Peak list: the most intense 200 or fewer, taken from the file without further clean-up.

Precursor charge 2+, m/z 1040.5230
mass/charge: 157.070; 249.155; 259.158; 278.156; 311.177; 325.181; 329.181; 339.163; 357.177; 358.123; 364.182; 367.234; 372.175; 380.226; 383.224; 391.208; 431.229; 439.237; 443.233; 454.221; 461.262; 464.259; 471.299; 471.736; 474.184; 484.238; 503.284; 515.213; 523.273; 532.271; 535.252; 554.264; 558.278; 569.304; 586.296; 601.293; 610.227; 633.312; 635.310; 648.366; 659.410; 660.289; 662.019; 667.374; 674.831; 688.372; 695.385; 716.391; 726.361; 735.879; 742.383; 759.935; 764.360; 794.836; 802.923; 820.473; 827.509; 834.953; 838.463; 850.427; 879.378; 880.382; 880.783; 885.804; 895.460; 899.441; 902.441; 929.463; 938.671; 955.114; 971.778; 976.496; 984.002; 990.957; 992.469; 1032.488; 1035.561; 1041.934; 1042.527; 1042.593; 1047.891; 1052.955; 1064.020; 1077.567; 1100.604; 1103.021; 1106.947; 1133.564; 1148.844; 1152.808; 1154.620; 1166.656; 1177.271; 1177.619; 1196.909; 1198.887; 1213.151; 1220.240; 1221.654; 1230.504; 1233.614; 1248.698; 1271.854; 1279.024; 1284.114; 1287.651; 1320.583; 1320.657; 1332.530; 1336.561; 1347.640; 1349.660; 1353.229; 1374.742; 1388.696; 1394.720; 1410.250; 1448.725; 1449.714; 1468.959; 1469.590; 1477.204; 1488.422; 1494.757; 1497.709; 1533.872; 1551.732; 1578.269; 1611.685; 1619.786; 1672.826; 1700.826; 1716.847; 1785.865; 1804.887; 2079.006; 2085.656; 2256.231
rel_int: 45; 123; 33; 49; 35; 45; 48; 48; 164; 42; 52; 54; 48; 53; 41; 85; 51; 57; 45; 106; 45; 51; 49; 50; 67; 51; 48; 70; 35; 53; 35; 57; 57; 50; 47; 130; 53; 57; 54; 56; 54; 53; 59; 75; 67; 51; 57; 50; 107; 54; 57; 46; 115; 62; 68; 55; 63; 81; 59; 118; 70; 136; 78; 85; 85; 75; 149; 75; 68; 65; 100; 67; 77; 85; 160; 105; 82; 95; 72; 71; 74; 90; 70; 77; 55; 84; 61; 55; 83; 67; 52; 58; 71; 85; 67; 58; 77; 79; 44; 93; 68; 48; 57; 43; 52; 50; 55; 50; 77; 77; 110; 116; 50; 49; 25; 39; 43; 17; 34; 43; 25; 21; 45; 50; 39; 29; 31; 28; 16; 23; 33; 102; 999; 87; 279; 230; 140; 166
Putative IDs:
1. YLSPATVDQLLDYFYSGK: 99%
Mods: none; Molecular formula: C98H142N20O30; Monoisotopic mass: 2079.0201 Da; Protein: Calicin (Ccin, Q8CDE2); Observed mass: 2079.031 Da
Peak identities: 249.155 = a2, 357.177 = internal DQL, 364.182 = b3, 443.233 = b4-H2O, 454.221 = y4, 484.238 = internal PATVD, 532.271 = b5, 601.293 = y5, 633.312 = b6, 674.831 = y11++, 764.360 = y6, 850.427 = y15-NH3++, 879.378 = y7, 902.441 = y16++, 992.469 = y8, 1233.614 = y10, 1619.786 = y14, 1716.847 = y15, 1785.865 = y16-H2O

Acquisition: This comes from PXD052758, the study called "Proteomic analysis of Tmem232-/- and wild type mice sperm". The sample was obtained from Mus musculus. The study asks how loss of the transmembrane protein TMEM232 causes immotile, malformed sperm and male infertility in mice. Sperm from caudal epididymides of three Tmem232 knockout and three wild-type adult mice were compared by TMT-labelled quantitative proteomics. Sample conditions: material: sperm from caudal epididymis; time: 8 weeks old; multiplexed genotypes: Tmem232 knockout and wild type. Protein digestion was performed with trypsin. Acquired on timsTOF Pro. Fragment m/z values are singly charged equivalents where a charge could be assigned, and as recorded otherwise.